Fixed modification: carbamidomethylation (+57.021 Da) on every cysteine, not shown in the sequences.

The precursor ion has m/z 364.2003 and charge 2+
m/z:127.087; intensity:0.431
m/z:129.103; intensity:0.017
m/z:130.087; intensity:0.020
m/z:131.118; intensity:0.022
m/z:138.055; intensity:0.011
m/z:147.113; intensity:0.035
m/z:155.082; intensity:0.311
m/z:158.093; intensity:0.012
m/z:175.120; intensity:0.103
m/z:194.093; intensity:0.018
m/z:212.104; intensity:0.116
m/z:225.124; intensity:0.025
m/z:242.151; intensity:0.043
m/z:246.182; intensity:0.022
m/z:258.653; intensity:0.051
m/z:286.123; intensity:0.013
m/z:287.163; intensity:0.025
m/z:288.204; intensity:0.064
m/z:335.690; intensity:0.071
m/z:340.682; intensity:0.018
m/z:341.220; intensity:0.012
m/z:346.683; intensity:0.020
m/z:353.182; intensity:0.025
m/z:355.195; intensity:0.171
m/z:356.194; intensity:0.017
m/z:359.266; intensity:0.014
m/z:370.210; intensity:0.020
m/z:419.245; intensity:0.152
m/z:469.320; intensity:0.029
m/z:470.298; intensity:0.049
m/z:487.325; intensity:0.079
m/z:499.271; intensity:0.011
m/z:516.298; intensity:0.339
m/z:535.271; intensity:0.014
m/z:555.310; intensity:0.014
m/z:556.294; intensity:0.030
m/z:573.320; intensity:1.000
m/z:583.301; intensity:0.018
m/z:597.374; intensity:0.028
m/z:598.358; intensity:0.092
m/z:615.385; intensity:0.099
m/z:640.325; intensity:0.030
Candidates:
#1 GPGPMIR (very high)
Precursor mass error: +1.9 ppm
Bonds covered: 6 of 6
Measured neutral mass: 726.386 Da
Explained peaks: 127.087 = a2+ | 155.082 = b2+ | 158.093 = y1-NH3+ | 175.120 = y1+ | 194.093 = b3-H2O+ | 212.104 = b3+ | 258.653 = y4++ | 286.123 = internal GPM | 287.163 = y5++ | 288.204 = y2+ | 335.690 = y6++ | 355.195 = precursor-H2O++ | 419.245 = y3+ | 499.271 = y4-NH3+ | 516.298 = y4+ | 535.271 = b6-H2O+ | 556.294 = y5-NH3+ | 573.320 = y5+

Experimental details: Species of origin: Homo sapiens. Cleaved with trypsin. Fragmentation method: HCD.